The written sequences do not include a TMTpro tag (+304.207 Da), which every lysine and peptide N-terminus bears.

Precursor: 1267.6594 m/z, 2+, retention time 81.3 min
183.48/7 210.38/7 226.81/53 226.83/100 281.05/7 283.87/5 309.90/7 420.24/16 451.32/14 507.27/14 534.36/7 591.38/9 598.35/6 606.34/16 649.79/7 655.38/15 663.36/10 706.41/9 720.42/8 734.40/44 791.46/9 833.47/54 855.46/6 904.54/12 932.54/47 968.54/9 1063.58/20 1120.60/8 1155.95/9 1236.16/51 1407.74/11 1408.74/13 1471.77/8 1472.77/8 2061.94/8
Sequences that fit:
1. DSVGAVVMGPYADLAEGM(ox)K | very strong
Chemical formula: C98[13C]14H182N22[15N]4O35S2
Calculated mass: 2533.3053 Da
Error: -0.4 ppm
Share of listed intensity explained: 56%
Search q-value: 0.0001
Assigned peaks:
* 451.32 = y1 +K
* 598.35 = y2 +M(ox)
* 655.38 = y3 +G
* 855.46 = y5 +AE
* 968.54 = y6 +L
* 420.24 = b1 +D
* 507.27 = b2 +S
* 606.34 = b3 +V
* 663.36 = b4 +G
* 734.40 = b5 +A
* 833.47 = b6 +V
* 932.54 = b7 +V
* 1063.58 = b8 +M
* 1120.60 = b9 +G
* 534.36 = y2-64
* 591.38 = y3-64
* 720.42 = y4-64
* 791.46 = y5-64
* 1407.74 = y11-64
* 706.41 = a5
* 904.54 = a7
* 1408.74 = y11-64 M+1

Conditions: Proteolytic enzyme: trypsin. Spectra were acquired on Orbitrap Fusion Lumos.